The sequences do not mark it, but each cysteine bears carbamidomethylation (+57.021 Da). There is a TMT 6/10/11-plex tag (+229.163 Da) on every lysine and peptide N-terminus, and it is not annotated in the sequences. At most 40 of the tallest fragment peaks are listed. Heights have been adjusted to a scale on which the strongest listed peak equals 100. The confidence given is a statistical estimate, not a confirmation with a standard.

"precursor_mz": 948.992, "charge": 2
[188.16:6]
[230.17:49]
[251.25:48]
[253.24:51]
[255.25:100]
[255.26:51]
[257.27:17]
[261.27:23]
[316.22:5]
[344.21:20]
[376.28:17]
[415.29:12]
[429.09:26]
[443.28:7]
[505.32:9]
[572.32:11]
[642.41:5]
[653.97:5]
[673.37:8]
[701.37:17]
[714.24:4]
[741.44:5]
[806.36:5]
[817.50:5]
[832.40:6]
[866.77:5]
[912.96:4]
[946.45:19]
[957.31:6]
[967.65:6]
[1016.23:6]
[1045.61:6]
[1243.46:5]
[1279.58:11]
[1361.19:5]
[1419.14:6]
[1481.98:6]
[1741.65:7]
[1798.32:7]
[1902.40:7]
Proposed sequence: NVEEMNFADIEK (very high, 99%)
PTMs: only the fixed ones | Elemental formula: C77[13C]8H135N17[15N]2O27S | Calculated monoisotopic mass: 1895.9705 Da | Intensity explained: 31% | Bonds covered: 9 of 11 | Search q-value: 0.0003 | Protein match: Dihydrolipoyllysine-residue succinyltransferase component of 2-oxoglutarate dehydrogenase complex, mitochondrial (A0A3Q2DIG8) | Position in protein: 342-353 | Neutral mass: 1895.969 Da
What each peak is:
230.17,cleaved tag
316.22,a1
344.21,b1
376.28,y1
415.29,a2
443.28,b2
505.32,y2
572.32,b3
673.37,a4
701.37,b4
832.40,b5
946.45,b6
1279.58,b9

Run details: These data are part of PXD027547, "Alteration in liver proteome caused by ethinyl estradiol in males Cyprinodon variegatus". The biological material was derived from Cyprinodon variegatus. The sample: run type: fraction series; material: liver; sex: male; TMT mix: 5 ethinyl estradiol 100 ng/L pools and 5 solvent control (DMSO) pools; time: 7 days exposure. The peptides come from proteins digested with trypsin. The mass spectrometer was LTQ Orbitrap Elite.